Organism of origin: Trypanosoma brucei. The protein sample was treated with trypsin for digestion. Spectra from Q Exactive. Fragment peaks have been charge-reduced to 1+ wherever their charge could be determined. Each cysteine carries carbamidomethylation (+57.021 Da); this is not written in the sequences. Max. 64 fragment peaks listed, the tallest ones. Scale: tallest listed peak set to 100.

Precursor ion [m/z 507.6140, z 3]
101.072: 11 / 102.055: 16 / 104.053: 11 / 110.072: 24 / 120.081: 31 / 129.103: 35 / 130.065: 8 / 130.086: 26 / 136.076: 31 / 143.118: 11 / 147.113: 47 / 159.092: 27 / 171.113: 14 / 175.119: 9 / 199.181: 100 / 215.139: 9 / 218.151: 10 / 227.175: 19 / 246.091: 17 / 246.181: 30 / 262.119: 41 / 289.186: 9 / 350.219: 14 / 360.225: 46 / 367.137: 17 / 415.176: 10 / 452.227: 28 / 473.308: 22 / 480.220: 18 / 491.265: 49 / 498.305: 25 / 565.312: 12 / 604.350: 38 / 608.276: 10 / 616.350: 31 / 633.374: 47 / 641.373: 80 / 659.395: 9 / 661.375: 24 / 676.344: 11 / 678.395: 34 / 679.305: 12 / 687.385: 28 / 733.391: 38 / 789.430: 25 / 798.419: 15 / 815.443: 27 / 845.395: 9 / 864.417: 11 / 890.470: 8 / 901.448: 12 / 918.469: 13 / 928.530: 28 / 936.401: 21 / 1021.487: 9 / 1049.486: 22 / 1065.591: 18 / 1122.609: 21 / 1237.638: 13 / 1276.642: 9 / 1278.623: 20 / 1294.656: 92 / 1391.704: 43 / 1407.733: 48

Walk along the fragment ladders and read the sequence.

From precursor m/z 507.6140 and charge 3+, the neutral mass comes to 1519.820 Da.

y series (read from the C-terminus; start 19.018, water plus a proton):
y1 147.113: +128.095 = K
y2 246.181: +99.068 = V
y ion 616.350: +370.169 = unidentified residues
y ion 687.385: +71.035 = A
y ion 815.443: +128.058 = Q
y ion 928.530: +113.087 = L/I
y ion 1065.591: +137.061 = H
y ion 1122.609: +57.018 = G
y ion 1237.638: +115.029 = possibly D
y ion 1294.656: +57.018 = G
y ion 1407.733: +113.077 = L/I
What is left from the last y ion to MH+: 113.09 = L/I

Reading, N- to C-terminus: LLG[115.029]GHLQA[370.169]VK (unresolved stretches are given as masses). Each L may be isoleucine.

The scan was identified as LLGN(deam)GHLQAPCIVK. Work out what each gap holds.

115.029 Da is N(deam), whose residues add up to 115.027.
370.169 Da is PC(cam)I, whose residues add up to 370.167.
Peptide mass: 1519.818 Da (calculated).

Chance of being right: 0.95
Peak assignments: 101.072 immonium Q, 110.072 immonium H, 129.103 y1-H2O, 130.086 y1-NH3, 147.113 y1, 199.181 a2, 227.175 b2, 246.181 y2, 367.137 int GN(deam)GH, 616.350 y5, 687.385 y6, 798.419 y7-NH3, 815.443 y7, 928.530 y8, 1065.591 y9, 1122.609 y10, 1237.638 y11, 1294.656 y12, 1407.733 y13